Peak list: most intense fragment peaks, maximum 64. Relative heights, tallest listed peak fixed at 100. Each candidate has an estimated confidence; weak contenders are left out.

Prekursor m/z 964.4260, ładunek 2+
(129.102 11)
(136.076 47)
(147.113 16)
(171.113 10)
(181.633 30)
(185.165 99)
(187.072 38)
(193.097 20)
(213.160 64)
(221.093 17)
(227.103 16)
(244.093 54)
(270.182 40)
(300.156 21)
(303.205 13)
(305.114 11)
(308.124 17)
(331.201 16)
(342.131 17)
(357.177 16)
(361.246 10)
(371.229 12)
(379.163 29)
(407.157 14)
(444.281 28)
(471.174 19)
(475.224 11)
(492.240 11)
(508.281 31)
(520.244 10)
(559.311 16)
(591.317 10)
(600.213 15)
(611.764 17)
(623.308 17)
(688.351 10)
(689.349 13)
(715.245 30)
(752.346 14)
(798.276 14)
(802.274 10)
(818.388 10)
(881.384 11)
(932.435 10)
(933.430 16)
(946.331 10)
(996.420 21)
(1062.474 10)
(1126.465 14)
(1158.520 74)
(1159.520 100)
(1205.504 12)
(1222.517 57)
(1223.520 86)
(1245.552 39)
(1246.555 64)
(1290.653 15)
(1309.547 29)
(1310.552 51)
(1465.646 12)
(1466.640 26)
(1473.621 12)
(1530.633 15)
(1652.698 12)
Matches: {"VLGEGYSPEDEEDM(ox)TIK": 0.99}
Modified residues: oxidation on M14 | Error: -1.6 ppm | Matched intensity: 59% | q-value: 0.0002 | Neutral mass: 1926.837 Da
Interpreted peaks: y1-H2O (129.102) | immonium Y (136.076) | y1 (147.113) | a2 (185.165) | b2 (213.160) | internal-GEG (244.093) | b3 (270.182) | internal-LGE (300.156) | internal-GYS (308.124) | internal-PED (342.131) | internal-LGEG (357.177) | y3 (361.246) | internal-GEGY (407.157) | y4-CH4SO (444.281) | internal-PEDE (471.174) | y4 (508.281) | y5-CH4SO (559.311) | internal-PEDEE (600.213) | y10^2 (611.764) | y5 (623.308) | y6-CH4SO (688.351) | internal-PEDEED (715.245) | y6 (752.346) | b9 (932.435) | y8 (996.420) | y10-CH4SO (1158.520) | y10-CH4SO isotope (1159.520) | y10 (1222.517) | y11-CH4SO (1245.552) | y11 (1309.547)

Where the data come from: Material from Arabidopsis thaliana was analysed. Experimental condition: genotype: DCS3 overexpression (HA tag); treatment: immunoprecipitation bait DCS3 (HA tag). Proteins were cut into peptides with trypsin. Recorded with HCD fragmentation (instrument: Orbitrap Fusion).